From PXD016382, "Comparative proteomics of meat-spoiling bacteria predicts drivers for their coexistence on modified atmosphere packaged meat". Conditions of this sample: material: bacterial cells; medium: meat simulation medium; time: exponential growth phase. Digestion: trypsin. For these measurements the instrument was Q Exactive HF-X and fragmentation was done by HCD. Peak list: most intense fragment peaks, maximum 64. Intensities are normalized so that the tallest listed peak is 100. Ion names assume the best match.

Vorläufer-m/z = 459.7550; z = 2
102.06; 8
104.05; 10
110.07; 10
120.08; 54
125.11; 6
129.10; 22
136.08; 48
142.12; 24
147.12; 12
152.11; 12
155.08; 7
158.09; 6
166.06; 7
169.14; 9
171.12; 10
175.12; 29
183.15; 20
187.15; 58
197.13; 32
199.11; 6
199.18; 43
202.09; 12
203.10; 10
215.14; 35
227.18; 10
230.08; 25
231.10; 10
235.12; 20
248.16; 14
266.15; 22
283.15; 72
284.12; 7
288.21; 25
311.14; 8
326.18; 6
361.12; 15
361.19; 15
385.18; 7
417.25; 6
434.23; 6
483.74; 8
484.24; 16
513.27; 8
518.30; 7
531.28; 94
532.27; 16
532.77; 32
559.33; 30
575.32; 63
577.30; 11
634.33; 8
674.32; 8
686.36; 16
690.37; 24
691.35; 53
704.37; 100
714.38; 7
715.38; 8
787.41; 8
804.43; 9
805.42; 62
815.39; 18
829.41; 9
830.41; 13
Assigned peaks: y1 +R = 175.12, y2 +L = 288.21, y3 +E = 417.25, y4 +T = 518.30, y5 +G = 575.32, y6 +E = 704.37, y7 +T = 805.42, b2 +LT = 215.14, y1-NH3 = 158.09, y6-H2O = 686.36, y7-H2O = 787.41, b2-H2O = 197.13, b3-H2O = 326.18, a2 = 187.15, immonium E = 102.06
Plausible peptides:
#1 LTEGTELR: 99%
Chemical formula: C38H67N11O15 | Intensity explained: 33% | Backbone bonds with an ion: 7 of 7 | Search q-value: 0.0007 | Source protein: Triosephosphate isomerase (tpiA, A0A1D2K0X9) | Order not fixed by the main ion series: none